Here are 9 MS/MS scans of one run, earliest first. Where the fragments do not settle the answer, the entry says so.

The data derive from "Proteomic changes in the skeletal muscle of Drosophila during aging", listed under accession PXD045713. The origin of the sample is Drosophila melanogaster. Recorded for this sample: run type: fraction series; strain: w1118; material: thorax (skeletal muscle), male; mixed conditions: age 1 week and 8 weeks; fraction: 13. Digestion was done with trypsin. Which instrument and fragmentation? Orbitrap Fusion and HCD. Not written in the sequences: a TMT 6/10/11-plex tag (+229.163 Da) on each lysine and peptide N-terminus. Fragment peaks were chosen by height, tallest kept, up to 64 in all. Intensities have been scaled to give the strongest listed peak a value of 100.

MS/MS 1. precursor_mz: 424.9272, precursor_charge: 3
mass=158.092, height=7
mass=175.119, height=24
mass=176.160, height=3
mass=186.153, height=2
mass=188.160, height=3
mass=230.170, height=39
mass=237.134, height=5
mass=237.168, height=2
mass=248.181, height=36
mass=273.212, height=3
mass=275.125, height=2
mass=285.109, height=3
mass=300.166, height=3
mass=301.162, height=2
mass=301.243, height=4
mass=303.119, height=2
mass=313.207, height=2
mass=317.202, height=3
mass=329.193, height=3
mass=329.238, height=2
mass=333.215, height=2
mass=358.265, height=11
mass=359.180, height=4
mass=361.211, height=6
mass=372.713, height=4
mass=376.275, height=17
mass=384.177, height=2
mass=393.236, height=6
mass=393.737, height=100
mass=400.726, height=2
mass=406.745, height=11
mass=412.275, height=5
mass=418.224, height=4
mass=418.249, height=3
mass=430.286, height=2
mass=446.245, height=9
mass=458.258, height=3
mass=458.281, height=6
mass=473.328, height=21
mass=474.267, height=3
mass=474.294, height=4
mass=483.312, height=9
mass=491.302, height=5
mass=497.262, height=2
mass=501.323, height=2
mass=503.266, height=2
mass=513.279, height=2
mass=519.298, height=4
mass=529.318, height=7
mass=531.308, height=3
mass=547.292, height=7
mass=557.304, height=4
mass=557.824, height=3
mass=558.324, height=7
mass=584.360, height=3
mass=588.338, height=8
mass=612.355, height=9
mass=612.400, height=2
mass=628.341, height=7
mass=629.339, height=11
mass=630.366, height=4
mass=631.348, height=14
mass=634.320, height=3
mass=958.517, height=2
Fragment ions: {"y1 +K": 376.275, "y2 +P": 473.328, "y2^2": 237.168, "b1 +S": 317.202, "b2 +E": 446.245, "b3 +T": 547.292, "b5^2 +PR": 400.726, "y1-H2O": 358.265, "y3-NH3": 612.400, "a2": 418.249, "a3": 519.298, "tag ion": 230.170}
Proposed peptides:
* SETPRPK [55%]
* none of these [45%]

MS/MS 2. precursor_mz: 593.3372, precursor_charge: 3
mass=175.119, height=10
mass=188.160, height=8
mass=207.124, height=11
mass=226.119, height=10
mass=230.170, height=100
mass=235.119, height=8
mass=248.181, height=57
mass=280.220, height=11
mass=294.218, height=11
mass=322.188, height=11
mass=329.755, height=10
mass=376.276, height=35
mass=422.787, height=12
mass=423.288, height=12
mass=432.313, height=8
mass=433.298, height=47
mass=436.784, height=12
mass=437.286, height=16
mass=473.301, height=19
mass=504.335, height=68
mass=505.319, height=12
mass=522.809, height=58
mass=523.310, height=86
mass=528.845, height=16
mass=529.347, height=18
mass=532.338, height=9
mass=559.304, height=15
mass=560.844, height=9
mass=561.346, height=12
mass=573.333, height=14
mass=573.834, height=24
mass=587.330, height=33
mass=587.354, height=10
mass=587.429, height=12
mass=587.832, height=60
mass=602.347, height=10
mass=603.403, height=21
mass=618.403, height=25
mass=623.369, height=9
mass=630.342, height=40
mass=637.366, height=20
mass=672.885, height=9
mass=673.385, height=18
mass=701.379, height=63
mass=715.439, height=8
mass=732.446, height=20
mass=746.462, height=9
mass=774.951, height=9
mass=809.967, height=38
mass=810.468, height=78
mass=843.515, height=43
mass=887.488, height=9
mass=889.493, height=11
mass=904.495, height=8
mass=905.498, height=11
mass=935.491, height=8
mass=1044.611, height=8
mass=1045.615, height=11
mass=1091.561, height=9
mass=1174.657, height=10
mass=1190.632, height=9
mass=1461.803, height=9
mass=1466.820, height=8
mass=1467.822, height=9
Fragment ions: {"y1 +K": 376.276, "y2 +E": 505.319, "y3 +L": 618.403, "y4 +Q": 746.462, "y5 +P": 843.515, "y13": 1461.803, "b5": 559.304, "b6 +A": 630.342, "b7 +A": 701.379, "b9 +PH": 935.491, "a6": 602.347, "a7": 673.385, "prec-H2O^3": 587.330, "tag ion": 230.170}
Proposed peptides:
* SGGAGAAPHPQLEK [99%]
Calculated mass: 1776.9888 Da
Source protein: Bruchpilot, isoform N (brp, A0ACD4DAP6)
Taxon: Drosophila melanogaster

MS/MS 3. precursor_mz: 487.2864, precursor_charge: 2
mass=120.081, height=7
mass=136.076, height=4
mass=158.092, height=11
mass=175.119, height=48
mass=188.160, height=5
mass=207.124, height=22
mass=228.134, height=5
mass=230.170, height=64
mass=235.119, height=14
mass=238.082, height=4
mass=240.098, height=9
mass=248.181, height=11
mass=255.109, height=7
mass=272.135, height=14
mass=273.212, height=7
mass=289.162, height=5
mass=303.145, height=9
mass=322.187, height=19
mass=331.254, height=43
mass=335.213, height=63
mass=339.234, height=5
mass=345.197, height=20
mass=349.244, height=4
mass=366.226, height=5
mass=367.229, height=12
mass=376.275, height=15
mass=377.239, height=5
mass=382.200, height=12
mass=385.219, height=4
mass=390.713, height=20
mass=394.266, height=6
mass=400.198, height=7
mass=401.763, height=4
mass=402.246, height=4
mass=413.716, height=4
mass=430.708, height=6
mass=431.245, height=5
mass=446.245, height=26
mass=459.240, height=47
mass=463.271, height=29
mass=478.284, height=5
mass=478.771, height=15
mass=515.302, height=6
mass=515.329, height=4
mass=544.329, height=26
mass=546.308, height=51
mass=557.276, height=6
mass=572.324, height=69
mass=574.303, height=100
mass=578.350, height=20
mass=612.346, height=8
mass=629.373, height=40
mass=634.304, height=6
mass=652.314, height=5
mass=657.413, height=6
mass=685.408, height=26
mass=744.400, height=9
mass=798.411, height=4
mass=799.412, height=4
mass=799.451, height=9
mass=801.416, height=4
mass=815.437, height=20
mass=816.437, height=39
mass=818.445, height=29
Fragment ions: {"y1 +R": 175.119, "y2 +N": 289.162, "y3 +L": 402.246, "y4 +L": 515.329, "b3 +GGD": 459.240, "b4 +L": 572.324, "b5 +L": 685.408, "b6 +N": 799.451, "y1-NH3": 158.092, "y2-NH3": 272.135, "y3-NH3": 385.219, "y5-H2O": 612.346, "a3": 431.245, "a4": 544.329, "a5": 657.413, "prec-H2O^2": 478.284, "prec-NH3^2": 478.771, "tag ion": 230.170}
Proposed peptides:
* GGDLLNR [60%]
* none of these [40%]

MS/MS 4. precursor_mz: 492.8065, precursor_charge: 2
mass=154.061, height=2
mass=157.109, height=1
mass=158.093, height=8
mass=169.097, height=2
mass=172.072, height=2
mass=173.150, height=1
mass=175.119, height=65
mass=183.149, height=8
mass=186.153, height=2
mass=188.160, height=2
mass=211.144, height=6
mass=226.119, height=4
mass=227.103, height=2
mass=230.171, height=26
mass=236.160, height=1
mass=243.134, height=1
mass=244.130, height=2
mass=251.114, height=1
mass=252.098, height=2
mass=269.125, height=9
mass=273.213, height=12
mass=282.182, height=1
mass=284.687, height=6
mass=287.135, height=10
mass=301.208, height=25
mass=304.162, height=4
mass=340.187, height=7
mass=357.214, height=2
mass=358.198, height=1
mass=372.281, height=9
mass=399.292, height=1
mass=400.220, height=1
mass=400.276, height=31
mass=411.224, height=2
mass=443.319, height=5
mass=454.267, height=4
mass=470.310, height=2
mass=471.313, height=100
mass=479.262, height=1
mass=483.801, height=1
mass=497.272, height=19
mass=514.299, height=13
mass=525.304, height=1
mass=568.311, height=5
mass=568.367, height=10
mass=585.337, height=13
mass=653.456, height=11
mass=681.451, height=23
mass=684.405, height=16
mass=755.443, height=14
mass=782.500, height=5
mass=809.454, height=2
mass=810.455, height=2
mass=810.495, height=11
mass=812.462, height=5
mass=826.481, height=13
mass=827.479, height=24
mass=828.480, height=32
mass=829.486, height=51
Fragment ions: no assignments
Proposed peptides: no peptide assigned

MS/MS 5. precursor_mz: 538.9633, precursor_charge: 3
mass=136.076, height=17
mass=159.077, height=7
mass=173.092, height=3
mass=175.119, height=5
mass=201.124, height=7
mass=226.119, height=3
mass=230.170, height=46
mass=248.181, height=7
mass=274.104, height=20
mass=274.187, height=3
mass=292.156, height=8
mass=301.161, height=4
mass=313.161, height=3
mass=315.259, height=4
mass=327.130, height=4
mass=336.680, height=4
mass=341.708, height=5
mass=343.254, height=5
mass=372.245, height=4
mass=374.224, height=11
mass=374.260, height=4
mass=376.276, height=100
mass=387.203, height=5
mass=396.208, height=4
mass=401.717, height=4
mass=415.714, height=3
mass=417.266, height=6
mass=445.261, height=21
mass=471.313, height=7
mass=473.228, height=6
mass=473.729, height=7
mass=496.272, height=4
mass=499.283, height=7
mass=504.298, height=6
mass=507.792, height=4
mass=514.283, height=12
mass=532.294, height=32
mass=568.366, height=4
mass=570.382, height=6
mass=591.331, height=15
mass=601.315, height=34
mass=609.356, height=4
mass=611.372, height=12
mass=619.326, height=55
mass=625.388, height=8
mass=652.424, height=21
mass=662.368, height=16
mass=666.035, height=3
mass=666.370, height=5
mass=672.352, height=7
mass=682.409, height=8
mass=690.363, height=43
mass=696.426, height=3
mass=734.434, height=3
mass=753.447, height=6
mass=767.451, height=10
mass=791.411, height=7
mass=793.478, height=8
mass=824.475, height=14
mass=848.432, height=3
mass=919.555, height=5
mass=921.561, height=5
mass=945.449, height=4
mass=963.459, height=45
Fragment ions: {"y1 +K": 376.276, "y3 +LY": 652.424, "y4 +D": 767.451, "y5 +G": 824.475, "b2 +GS": 374.224, "b3 +A": 445.261, "b4 +S": 532.294, "b5 +S": 619.326, "b6 +A": 690.363, "b7 +T": 791.411, "b8 +G": 848.432, "b9 +D": 963.459, "b4-H2O": 514.283, "b5-H2O": 601.315, "b6-H2O": 672.352, "b9-H2O": 945.449, "a3": 417.266, "a4": 504.298, "a5": 591.331, "a6": 662.368, "int SA": 159.077, "int AT": 173.092, "int TGD": 274.104, "imm(Y)": 136.076, "tag ion": 230.170}
Proposed peptides:
* GSASSATGDLYK [99%]
Calculated mass: 1613.8666 Da
Source protein: Protein lethal(3)malignant blood neoplasm 1 (l(3)mbn, P52302)
Taxon: Drosophila melanogaster

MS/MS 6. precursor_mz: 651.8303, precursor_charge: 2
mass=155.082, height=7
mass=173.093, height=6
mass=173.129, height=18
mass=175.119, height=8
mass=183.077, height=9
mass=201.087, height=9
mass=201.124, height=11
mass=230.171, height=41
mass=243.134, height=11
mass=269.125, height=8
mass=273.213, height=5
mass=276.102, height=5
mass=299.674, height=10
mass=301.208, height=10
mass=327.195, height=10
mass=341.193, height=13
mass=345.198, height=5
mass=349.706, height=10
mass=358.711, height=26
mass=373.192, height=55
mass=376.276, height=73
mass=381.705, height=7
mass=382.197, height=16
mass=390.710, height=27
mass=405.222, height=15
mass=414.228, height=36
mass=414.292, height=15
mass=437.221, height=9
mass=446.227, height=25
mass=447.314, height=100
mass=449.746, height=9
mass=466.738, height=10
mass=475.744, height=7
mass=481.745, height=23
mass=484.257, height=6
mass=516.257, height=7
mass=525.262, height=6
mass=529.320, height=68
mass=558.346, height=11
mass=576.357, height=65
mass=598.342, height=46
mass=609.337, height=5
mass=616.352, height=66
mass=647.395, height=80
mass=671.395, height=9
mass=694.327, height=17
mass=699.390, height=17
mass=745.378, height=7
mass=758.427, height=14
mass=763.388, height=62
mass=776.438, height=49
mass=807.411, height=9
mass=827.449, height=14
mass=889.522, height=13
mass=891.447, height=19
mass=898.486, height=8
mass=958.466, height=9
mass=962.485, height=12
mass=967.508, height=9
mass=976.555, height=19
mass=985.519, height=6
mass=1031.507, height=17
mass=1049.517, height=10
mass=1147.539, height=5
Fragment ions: {"y1 +R": 175.119, "y5": 609.337, "y8 +GYE": 958.466, "b1 +D": 345.198, "b4 +GYE": 694.327, "b5 +I": 807.411, "tag ion": 230.171}
Proposed peptides:
* DGYEIFSSR [40%]
* none of these [60%]

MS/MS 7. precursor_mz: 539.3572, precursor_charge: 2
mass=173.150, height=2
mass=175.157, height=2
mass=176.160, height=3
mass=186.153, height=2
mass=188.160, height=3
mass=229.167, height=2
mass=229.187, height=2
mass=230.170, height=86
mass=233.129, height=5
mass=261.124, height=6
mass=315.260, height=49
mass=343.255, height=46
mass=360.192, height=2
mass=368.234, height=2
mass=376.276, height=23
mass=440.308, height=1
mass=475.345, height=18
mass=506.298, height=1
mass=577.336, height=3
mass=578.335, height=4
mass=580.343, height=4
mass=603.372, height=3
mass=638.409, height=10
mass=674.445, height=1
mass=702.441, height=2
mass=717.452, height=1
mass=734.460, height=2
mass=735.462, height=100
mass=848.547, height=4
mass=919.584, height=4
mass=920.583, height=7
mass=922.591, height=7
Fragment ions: no assignments
Proposed peptides: no confident match

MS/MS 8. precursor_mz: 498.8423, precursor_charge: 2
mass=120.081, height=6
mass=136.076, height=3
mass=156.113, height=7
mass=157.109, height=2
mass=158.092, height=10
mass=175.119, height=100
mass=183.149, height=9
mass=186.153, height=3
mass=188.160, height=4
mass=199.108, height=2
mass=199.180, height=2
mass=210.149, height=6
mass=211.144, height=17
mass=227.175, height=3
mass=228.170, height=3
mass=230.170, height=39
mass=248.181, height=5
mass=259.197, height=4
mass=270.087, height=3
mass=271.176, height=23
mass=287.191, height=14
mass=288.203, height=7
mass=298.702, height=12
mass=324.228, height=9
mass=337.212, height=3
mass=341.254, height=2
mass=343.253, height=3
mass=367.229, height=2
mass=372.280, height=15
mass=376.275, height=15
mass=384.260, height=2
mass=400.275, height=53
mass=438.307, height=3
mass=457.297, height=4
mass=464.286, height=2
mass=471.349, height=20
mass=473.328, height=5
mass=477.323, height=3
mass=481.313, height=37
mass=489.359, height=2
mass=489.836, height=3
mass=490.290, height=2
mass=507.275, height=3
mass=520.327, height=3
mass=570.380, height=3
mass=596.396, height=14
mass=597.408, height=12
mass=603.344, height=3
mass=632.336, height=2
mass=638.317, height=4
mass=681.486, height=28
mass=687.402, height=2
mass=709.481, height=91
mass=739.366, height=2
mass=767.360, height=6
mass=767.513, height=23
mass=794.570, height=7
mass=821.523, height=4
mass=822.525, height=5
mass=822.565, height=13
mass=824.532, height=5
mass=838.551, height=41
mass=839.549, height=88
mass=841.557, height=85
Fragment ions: no assignments
Proposed peptides: unidentified

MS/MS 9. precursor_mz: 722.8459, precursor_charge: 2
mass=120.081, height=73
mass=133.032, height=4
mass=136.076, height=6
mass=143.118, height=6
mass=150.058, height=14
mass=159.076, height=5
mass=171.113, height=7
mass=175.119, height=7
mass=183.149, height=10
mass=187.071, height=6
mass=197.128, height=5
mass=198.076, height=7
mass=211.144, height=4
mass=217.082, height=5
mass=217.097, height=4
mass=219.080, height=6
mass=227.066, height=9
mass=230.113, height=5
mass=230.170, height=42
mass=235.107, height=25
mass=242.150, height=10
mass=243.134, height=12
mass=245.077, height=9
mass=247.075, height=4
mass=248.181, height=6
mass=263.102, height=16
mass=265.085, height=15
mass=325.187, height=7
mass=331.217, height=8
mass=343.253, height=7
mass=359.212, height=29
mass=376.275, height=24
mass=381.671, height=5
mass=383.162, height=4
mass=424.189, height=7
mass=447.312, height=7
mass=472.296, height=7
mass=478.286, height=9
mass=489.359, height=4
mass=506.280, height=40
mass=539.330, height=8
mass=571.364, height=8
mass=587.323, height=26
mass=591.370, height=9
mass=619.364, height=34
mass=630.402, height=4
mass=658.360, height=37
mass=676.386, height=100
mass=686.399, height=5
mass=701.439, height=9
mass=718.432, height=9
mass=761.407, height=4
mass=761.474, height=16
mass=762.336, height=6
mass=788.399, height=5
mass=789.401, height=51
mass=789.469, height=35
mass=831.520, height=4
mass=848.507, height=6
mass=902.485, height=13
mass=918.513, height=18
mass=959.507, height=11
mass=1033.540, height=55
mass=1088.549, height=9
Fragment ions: {"y1 +M": 150.058, "y2 +D": 265.085, "b1 +E": 359.212, "b2 +F": 506.280, "b3 +L": 619.364, "b4 +G": 676.386, "b5 +L": 789.469, "b6 +E": 918.513, "b7 +D": 1033.540, "y2-H2O": 247.075, "a1": 331.217, "a2": 478.286, "a3": 591.370, "a5": 761.474, "int LG-CO": 143.118, "int LG": 171.113, "int ED-CO": 217.082, "int ED-H2O": 227.066, "int DF-CO": 235.107, "int LE": 243.134, "int ED": 245.077, "int DF": 263.102, "imm(F)": 120.081, "tag ion": 230.170}
Proposed peptides:
* EFLGLEDFDM [99%]
Calculated mass: 1443.6795 Da
Source protein: RNA polymerase II subunit A C-terminal domain phosphatase (Fcp1, Q8MQY2)
Taxon: Drosophila melanogaster